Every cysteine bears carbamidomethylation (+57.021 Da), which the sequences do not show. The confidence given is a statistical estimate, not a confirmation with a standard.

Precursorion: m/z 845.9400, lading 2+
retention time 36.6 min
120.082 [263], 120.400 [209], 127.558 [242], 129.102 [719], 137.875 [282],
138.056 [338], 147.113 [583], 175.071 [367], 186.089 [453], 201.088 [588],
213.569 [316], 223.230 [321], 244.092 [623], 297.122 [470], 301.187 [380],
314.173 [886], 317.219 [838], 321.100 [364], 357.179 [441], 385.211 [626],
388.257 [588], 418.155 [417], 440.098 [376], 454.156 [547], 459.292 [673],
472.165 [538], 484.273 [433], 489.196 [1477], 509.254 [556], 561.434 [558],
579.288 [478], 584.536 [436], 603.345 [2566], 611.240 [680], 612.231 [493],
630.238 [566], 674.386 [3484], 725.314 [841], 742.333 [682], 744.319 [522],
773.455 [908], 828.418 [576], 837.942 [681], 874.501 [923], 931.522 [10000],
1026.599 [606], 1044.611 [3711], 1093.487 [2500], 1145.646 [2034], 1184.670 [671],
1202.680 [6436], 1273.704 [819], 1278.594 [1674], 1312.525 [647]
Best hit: SSENAGTLGTVAGSAAGLK (high, 99%)
Mods: none; Molecular formula: C69H119N21O28; Precursor mass error: +7.2 ppm; Explained intensity: 70%; Bonds covered: 14 of 18; Protein: Multifunctional protein CAD (CAD, P27708); Protein's organism: Homo sapiens; Neutral mass: 1689.865 Da; Residues the ladder does not order: E3-N4, G13-S14, G17-L18
What each peak is:
| m/z | ion |
|---|---|
| 129.10 | y1-18 |
| 147.11 | y1 |
| 175.07 | b2 |
| 186.09 | internal NA |
| 244.09 | internal EN |
| 317.22 | y3 |
| 388.26 | y4 |
| 418.16 | b4 |
| 459.29 | y5 |
| 472.17 | b5-17 |
| 489.20 | b5 |
| 603.35 | y7 |
| 630.24 | b7-17 |
| 674.39 | y8 |
| 742.33 | b8-18 |
| 773.46 | y9 |
| 874.50 | y10 |
| 931.52 | y11 |
| 1026.60 | y12-18 |
| 1044.61 | y12 |
| 1145.65 | y13 |
| 1184.67 | y14-18 |
| 1202.68 | y14 |
| 1273.70 | y15 |

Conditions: The sample was taken from Homo sapiens. Frag. method: HCD.